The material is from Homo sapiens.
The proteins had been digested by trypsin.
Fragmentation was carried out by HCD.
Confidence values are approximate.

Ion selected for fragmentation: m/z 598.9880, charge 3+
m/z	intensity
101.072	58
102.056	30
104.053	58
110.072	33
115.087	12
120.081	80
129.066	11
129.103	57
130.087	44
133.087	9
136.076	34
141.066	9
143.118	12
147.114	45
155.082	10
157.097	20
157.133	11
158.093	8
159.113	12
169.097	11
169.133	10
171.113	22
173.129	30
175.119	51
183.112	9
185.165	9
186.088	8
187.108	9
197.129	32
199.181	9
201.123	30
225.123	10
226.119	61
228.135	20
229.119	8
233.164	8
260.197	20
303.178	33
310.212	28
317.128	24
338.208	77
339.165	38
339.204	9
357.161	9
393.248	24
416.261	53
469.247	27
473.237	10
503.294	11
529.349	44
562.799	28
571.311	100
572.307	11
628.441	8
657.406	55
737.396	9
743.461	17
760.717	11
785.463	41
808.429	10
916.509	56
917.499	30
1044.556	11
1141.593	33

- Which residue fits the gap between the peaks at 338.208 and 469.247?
  The spacing comes out at 131.039. That corresponds to methionine (M), residue mass 131.040.

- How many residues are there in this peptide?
  15 amino acid residues.

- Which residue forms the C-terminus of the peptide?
  It is arginine (R).

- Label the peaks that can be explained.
  y1 +R at 175.119; y2 +Q at 303.178; y3 +I at 416.261; y4 +L at 529.349; y5 +Q at 657.406; y6 +Q at 785.463; y7 +M at 916.509; y8 +Q at 1044.556; y9++ +P at 571.311; b2 +(pyro)-QL at 225.123; b3 +I at 338.208; b4 +M at 469.247; y1-NH3 at 158.093; y9-NH3++ at 562.799; a2 at 197.129; a3 at 310.212; int. AN at 186.088; int. PQ at 226.119; int. MAN at 317.128; int. PQM at 357.161; imm(Q) at 101.072; imm(M) at 104.053

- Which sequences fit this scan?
  (pyro)-QLIMANPQMQQLIQR, almost certain

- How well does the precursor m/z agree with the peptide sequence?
  Calc. m/z 598.9833, error +7.9 ppm.

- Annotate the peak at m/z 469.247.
  m/z 469.247 is due to b4, that is, the first 4 residues (QLIM), charge 1+.

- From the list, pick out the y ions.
  y1, y2, y3, y4, y5, y6, y7, y8 and y9.

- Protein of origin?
  Ubiquilin-1 (UBQLN1, Q9UMX0), residues 207 to 221 (other genes whose proteins hold it: 1).